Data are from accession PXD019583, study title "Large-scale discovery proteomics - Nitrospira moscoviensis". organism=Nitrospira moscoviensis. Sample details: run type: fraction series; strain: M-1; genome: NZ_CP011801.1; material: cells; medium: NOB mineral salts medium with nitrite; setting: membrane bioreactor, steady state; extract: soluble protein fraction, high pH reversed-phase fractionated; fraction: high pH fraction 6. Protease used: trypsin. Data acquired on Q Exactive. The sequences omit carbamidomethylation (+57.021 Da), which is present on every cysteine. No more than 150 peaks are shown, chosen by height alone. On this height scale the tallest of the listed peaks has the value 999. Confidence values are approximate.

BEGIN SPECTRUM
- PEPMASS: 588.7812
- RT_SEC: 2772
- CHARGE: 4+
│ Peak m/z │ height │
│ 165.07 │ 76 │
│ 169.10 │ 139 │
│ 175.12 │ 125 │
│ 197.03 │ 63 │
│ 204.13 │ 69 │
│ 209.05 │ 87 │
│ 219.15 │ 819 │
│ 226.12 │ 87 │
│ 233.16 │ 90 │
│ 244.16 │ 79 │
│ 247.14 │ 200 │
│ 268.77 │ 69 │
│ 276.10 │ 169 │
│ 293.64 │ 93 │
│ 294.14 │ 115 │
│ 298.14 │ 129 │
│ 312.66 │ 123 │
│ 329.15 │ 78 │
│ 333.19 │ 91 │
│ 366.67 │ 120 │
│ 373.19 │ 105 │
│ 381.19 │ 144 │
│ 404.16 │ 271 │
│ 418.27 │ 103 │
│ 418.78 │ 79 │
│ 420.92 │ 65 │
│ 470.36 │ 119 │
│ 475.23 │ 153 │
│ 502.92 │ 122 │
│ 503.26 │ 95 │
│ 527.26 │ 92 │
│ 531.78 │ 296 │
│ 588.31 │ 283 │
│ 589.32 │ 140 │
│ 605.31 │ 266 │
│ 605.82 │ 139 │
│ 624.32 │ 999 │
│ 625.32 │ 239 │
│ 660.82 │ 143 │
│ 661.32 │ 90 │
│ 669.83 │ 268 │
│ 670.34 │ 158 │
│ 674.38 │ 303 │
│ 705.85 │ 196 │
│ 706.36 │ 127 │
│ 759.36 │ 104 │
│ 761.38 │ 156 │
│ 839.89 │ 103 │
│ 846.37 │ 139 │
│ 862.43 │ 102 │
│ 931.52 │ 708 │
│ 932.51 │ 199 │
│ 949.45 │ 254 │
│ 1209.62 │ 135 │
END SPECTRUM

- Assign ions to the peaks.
  y1	175.12
y3	333.19
y5	527.26
y6	624.32
y6++	312.66
y7	761.38
y7++	381.19
y8	862.43
y9	949.45
y9++	475.23
y10++	531.78
y11	1209.62
y11++	605.31
y12++	669.83
y14+++	502.92
b2	276.10
b3	404.16
b9	846.37
y12-H2O++	660.82
int(PA)	169.10
int(GPA)	226.12
int(PAE)	298.14
y14+++ M+1	503.26
y6 M+1	625.32
y12-H2O++ M+1	661.32
y12++ M+1	670.34

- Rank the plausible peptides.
  M(ox)QQLSAGGGPAEFLSTHPGHGTR
Confidence: 99%